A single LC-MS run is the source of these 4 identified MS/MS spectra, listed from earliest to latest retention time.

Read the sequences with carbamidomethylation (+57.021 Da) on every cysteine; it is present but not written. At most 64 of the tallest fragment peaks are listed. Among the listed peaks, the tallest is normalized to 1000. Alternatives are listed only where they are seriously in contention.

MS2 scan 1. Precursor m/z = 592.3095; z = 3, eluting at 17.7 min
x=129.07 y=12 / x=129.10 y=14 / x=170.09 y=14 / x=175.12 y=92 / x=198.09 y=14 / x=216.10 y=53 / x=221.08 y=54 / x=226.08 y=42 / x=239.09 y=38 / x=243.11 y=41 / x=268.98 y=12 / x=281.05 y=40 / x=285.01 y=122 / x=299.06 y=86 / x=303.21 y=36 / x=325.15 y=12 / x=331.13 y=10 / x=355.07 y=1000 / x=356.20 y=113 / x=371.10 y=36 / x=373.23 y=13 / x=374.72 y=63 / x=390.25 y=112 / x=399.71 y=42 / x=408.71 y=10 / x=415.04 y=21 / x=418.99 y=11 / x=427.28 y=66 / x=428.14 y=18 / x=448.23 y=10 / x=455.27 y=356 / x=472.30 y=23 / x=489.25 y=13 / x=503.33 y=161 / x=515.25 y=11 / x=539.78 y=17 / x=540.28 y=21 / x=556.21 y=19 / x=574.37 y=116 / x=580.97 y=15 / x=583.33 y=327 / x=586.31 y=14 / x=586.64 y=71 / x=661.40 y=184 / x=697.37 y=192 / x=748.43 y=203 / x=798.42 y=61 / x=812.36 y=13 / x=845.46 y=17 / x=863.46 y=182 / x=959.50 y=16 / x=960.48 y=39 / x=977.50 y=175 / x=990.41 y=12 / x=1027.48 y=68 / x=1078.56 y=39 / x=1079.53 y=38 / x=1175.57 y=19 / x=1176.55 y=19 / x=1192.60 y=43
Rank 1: RAGAVQNTNDSSALSKR
Confidence in the match: very high
Intensity explained: 64%
Cleavages seen: 14 of 16
Observed mass: 1773.907 Da
Interpreted peaks:
x=129.07 y=12 int(AG) / x=129.10 y=14 none / x=170.09 y=14 b4-NH3 2+ / x=175.12 y=92 y1 / x=198.09 y=14 int(NT-H2O) / x=216.10 y=53 int(NT) / x=221.08 y=54 none / x=226.08 y=42 none / x=239.09 y=38 none / x=243.11 y=41 int(QN) / x=268.98 y=12 none / x=281.05 y=40 none / x=285.01 y=122 none / x=299.06 y=86 none / x=303.21 y=36 y2 / x=325.15 y=12 none / x=331.13 y=10 int(TND) / x=355.07 y=1000 none / x=356.20 y=113 b4 / x=371.10 y=36 none / x=373.23 y=13 none / x=374.72 y=63 y7 2+ / x=390.25 y=112 y3 / x=399.71 y=42 b8 2+ / x=408.71 y=10 none / x=415.04 y=21 none / x=418.99 y=11 none / x=427.28 y=66 a5 / x=428.14 y=18 none / x=448.23 y=10 none / x=455.27 y=356 b5 / x=472.30 y=23 none / x=489.25 y=13 y9 2+ / x=503.33 y=161 y4 / x=515.25 y=11 none / x=539.78 y=17 y10 2+ / x=540.28 y=21 y16 3+ / x=556.21 y=19 none / x=574.37 y=116 y5 / x=580.97 y=15 none / x=583.33 y=327 b6 / x=586.31 y=14 parent-H2O 3+ / x=586.64 y=71 parent-NH3 3+ / x=661.40 y=184 y6 / x=697.37 y=192 b7 / x=748.43 y=203 y7 / x=798.42 y=61 b8 / x=812.36 y=13 none / x=845.46 y=17 none / x=863.46 y=182 y8 / x=959.50 y=16 y9-H2O / x=960.48 y=39 y9-NH3 / x=977.50 y=175 y9 / x=990.41 y=12 none / x=1027.48 y=68 b10 / x=1078.56 y=39 y10 / x=1079.53 y=38 none / x=1175.57 y=19 y11-NH3 / x=1176.55 y=19 none / x=1192.60 y=43 y11

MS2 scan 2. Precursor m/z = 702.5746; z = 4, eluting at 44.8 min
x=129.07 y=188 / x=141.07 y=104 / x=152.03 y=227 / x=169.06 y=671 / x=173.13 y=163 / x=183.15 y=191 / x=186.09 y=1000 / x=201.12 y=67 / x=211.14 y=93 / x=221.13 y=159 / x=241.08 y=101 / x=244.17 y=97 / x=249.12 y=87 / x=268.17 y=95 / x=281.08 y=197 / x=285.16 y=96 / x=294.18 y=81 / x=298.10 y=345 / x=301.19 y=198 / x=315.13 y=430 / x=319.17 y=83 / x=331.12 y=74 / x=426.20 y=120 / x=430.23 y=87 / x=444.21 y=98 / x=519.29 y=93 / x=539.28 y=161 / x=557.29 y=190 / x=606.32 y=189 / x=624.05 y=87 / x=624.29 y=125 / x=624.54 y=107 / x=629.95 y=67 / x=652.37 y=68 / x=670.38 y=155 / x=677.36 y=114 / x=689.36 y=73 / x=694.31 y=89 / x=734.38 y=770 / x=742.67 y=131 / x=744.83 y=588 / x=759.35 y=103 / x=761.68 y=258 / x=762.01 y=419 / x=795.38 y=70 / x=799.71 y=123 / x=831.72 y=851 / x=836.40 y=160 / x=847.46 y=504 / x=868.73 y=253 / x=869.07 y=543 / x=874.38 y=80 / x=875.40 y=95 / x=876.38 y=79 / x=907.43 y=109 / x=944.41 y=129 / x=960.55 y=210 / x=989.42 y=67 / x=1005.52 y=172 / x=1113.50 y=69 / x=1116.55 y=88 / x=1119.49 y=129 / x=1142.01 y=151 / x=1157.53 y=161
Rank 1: GQEPLGPGALHFDLRDDDDAEEEGPK
Confidence in the match: high
Intensity explained: 48%
Cleavages seen: 11 of 25
Observed mass: 2806.269 Da
Interpreted peaks:
x=129.07 y=188 int(GA) / x=141.07 y=104 none / x=152.03 y=227 none / x=169.06 y=671 b2-NH3 / x=173.13 y=163 none / x=183.15 y=191 int(PL-CO) / x=186.09 y=1000 b2 / x=201.12 y=67 none / x=211.14 y=93 int(PL) / x=221.13 y=159 none / x=241.08 y=101 none / x=244.17 y=97 y2 / x=249.12 y=87 none / x=268.17 y=95 int(PLG) / x=281.08 y=197 none / x=285.16 y=96 none / x=294.18 y=81 none / x=298.10 y=345 b3-NH3 / x=301.19 y=198 y3 / x=315.13 y=430 b3 / x=319.17 y=83 none / x=331.12 y=74 none / x=426.20 y=120 none / x=430.23 y=87 y4 / x=444.21 y=98 none / x=519.29 y=93 none / x=539.28 y=161 none / x=557.29 y=190 none / x=606.32 y=189 none / x=624.05 y=87 none / x=624.29 y=125 none / x=624.54 y=107 none / x=629.95 y=67 none / x=652.37 y=68 none / x=670.38 y=155 none / x=677.36 y=114 none / x=689.36 y=73 none / x=694.31 y=89 none / x=734.38 y=770 none / x=742.67 y=131 y20 3+ / x=744.83 y=588 y13 2+ / x=759.35 y=103 y7 / x=761.68 y=258 y21 3+ / x=762.01 y=419 y21 3+ isotope / x=795.38 y=70 none / x=799.71 y=123 none / x=831.72 y=851 y23 3+ / x=836.40 y=160 none / x=847.46 y=504 none / x=868.73 y=253 none / x=869.07 y=543 none / x=874.38 y=80 y8 / x=875.40 y=95 none / x=876.38 y=79 none / x=907.43 y=109 none / x=944.41 y=129 y16 2+ / x=960.55 y=210 none / x=989.42 y=67 none / x=1005.52 y=172 none / x=1113.50 y=69 y20 2+ / x=1116.55 y=88 none / x=1119.49 y=129 none / x=1142.01 y=151 y21 2+ / x=1157.53 y=161 none

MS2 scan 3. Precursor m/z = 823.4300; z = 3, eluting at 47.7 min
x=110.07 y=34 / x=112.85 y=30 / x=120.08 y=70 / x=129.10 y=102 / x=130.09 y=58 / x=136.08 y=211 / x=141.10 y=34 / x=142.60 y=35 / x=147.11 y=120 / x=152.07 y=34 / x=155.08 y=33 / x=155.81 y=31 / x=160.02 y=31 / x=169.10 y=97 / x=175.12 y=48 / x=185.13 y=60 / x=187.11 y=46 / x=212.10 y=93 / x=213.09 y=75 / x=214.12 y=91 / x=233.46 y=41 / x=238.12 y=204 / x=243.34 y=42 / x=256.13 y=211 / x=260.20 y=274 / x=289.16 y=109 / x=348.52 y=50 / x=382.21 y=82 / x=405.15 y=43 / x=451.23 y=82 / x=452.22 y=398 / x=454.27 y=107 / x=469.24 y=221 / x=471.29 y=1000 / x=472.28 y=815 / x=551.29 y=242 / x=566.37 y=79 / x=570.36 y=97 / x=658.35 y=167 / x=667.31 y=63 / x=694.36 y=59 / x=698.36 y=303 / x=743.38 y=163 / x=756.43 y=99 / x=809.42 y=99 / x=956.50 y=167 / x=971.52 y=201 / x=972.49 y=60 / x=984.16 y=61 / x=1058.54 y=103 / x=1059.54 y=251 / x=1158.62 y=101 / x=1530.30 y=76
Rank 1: VNPASPSGVFPASVVSSEGQ[+0.9840]VPNLK
Confidence in the match: high
Alternatives: VNPASPSGVFPASVVSSEGQVPN[+0.9840]LK, very low
The doubt is over which residue is modified.
Intensity explained: 56%
Cleavages seen: 13 of 24
Observed mass: 2467.268 Da
Interpreted peaks (best match):
x=110.07 y=34 none / x=112.85 y=30 none / x=120.08 y=70 imm. F / x=129.10 y=102 y1-H2O / x=130.09 y=58 y1-NH3 / x=136.08 y=211 none / x=141.10 y=34 int(PA-CO) / x=142.60 y=35 none / x=147.11 y=120 y1 / x=152.07 y=34 none / x=155.08 y=33 none / x=155.81 y=31 none / x=160.02 y=31 none / x=169.10 y=97 int(PA) / x=175.12 y=48 none / x=185.13 y=60 none / x=187.11 y=46 int(SV) / x=212.10 y=93 int(NP) / x=213.09 y=75 none / x=214.12 y=91 b2 / x=233.46 y=41 none / x=238.12 y=204 int(PAS-H2O) / x=243.34 y=42 none / x=256.13 y=211 int(PAS) / x=260.20 y=274 y2 / x=289.16 y=109 none / x=348.52 y=50 none / x=382.21 y=82 b4 / x=405.15 y=43 none / x=451.23 y=82 b5-H2O / x=452.22 y=398 b5-NH3 / x=454.27 y=107 y4-NH3 / x=469.24 y=221 b5 / x=471.29 y=1000 y4 / x=472.28 y=815 none / x=551.29 y=242 none / x=566.37 y=79 none / x=570.36 y=97 y5 / x=658.35 y=167 none / x=667.31 y=63 none / x=694.36 y=59 none / x=698.36 y=303 none / x=743.38 y=163 none / x=756.43 y=99 y7 / x=809.42 y=99 b9 / x=956.50 y=167 b10 / x=971.52 y=201 none / x=972.49 y=60 y9 / x=984.16 y=61 none / x=1058.54 y=103 none / x=1059.54 y=251 y10 / x=1158.62 y=101 y11 / x=1530.30 y=76 none

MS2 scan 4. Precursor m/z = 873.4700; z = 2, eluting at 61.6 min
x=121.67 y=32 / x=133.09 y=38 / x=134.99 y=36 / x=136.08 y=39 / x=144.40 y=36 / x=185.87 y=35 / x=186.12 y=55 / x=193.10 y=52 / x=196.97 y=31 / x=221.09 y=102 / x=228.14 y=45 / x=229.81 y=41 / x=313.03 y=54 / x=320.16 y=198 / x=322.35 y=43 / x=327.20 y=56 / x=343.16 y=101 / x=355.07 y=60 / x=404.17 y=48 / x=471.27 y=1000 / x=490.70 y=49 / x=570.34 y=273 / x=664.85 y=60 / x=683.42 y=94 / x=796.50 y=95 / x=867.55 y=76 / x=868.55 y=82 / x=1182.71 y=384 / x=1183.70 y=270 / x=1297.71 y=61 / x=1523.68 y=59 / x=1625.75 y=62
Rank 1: GYVQDPFAALLVPGAAR via the M+1 peak
Confidence in the match: high
Alternatives: GYVQ[+0.9840]DPFAALLVPGAAR, very low
The 1 Da shift has two readings: isotope or deamidation.
Intensity explained: 69%
Cleavages seen: 8 of 16
Observed mass: 1744.925 Da (M+1 peak)
Interpreted peaks (best match):
x=121.67 y=32 none / x=133.09 y=38 none / x=134.99 y=36 none / x=136.08 y=39 imm. Y / x=144.40 y=36 none / x=185.87 y=35 none / x=186.12 y=55 none / x=193.10 y=52 a2 / x=196.97 y=31 none / x=221.09 y=102 b2 / x=228.14 y=45 int(VQ) / x=229.81 y=41 none / x=313.03 y=54 none / x=320.16 y=198 b3 / x=322.35 y=43 none / x=327.20 y=56 none / x=343.16 y=101 int(VQD) / x=355.07 y=60 none / x=404.17 y=48 none / x=471.27 y=1000 y5 / x=490.70 y=49 none / x=570.34 y=273 y6 / x=664.85 y=60 none / x=683.42 y=94 y7 / x=796.50 y=95 y8 / x=867.55 y=76 y9 / x=868.55 y=82 y9 isotope / x=1182.71 y=384 y12 / x=1183.70 y=270 none / x=1297.71 y=61 none / x=1523.68 y=59 none / x=1625.75 y=62 none

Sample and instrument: The specimen is from Homo sapiens. Proteins were cut into peptides with trypsin. Ion dissociation was performed by HCD.